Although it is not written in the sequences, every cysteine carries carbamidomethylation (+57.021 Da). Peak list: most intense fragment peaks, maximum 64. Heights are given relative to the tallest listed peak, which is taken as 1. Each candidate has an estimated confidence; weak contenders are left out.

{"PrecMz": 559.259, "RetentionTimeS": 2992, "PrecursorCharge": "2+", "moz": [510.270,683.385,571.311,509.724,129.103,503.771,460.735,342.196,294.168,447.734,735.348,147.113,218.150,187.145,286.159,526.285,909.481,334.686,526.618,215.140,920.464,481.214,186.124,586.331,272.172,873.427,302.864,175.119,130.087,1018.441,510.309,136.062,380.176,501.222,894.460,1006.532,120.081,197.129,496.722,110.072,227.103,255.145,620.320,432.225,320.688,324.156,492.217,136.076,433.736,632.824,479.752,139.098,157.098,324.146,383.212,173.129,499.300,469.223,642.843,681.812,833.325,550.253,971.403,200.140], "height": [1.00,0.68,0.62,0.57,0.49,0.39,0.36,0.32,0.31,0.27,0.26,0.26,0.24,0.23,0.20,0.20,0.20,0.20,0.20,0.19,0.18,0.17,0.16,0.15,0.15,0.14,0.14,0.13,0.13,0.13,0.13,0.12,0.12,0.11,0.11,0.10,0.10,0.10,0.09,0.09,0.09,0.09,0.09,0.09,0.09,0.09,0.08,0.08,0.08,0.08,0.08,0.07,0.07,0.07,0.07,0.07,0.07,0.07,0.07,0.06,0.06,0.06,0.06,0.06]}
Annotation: imm F = 120.08, a2 = 129.10, y1-17 = 130.09, y1 = 147.11, b2 = 157.10, y2-18 = 200.14, y2 = 218.15, y7-98^2 = 432.23, y8-98^2 = 460.74, y7^2 = 481.21, y8^2 = 509.72, precursor-98^2 = 510.27, precursor-18^2 = 550.25, y5-98 = 620.32, y6-98 = 735.35, y6 = 833.33, b8-98 = 873.43, y8-98 = 920.46, b8 = 971.40, y8 = 1018.44
Peptide: VGKDS(+79.97)FWAK (0.99)
Chemical formula: C49H73N12O16P
Share of listed intensity explained: 39%
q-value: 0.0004
Protein: Drebrin-like protein (DBNL, Q9UJU6)
Position in protein: 174-182
Protein's organism: Homo sapiens
Measured neutral mass: 1116.503 Da
Order not fixed by the main ion series: D4-W7

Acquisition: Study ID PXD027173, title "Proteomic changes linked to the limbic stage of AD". Taxonomy: Homo sapiens. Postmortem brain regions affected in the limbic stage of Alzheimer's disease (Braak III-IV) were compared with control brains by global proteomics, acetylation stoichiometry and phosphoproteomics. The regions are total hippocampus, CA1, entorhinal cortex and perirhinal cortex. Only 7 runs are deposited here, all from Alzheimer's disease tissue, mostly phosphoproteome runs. Sample details: material: brain tissue, entorhinal cortex; clinical group: Alzheimer's disease (Braak stage III-IV); extract: Fe(III)-IMAC phosphopeptide enrichment. Digestion enzyme: trypsin. Spectra were acquired by HCD fragmentation; the instrument was Q Exactive HF.